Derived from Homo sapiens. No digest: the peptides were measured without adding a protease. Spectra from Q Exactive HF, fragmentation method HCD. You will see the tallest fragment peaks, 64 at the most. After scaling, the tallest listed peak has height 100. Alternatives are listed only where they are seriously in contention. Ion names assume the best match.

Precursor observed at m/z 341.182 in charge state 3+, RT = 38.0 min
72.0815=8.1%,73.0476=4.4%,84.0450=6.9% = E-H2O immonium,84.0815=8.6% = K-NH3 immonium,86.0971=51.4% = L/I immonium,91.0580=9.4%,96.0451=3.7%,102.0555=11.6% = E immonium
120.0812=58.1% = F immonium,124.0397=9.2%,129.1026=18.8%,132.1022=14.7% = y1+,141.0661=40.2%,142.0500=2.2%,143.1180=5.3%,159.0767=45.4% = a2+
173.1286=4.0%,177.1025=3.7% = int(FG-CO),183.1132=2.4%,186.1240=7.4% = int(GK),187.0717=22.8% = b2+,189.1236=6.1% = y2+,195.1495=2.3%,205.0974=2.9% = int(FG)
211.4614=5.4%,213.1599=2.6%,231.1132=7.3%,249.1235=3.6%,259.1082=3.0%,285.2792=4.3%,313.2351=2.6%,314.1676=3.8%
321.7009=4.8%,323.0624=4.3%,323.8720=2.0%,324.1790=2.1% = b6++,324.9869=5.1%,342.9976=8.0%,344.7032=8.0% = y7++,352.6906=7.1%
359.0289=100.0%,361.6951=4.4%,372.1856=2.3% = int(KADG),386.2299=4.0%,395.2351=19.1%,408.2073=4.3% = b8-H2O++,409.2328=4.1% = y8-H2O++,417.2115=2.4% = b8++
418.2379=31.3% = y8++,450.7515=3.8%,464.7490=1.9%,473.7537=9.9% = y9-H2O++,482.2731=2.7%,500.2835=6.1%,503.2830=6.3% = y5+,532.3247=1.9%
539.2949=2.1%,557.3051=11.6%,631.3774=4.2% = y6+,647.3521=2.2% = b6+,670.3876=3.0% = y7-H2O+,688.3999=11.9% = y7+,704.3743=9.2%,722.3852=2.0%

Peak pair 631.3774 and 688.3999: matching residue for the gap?
The gap equals 57.0225 and corresponds to glycine (G), which has a residue mass of 57.0215.

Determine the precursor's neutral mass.
M = (m/z − 1.00728) × 3 = 1020.524 Da.

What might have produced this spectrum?
GEFGKKADGL 0.99

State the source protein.
ER membrane protein complex subunit 1 (EMC1, Q8N766), residues 471 to 480.

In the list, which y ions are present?
y1, y2, y5, y6, y7 and y8.

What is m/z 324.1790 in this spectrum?
Assignment for m/z 324.1790: b6++, i.e. the first 6 residues (GEFGKK), charge 2+.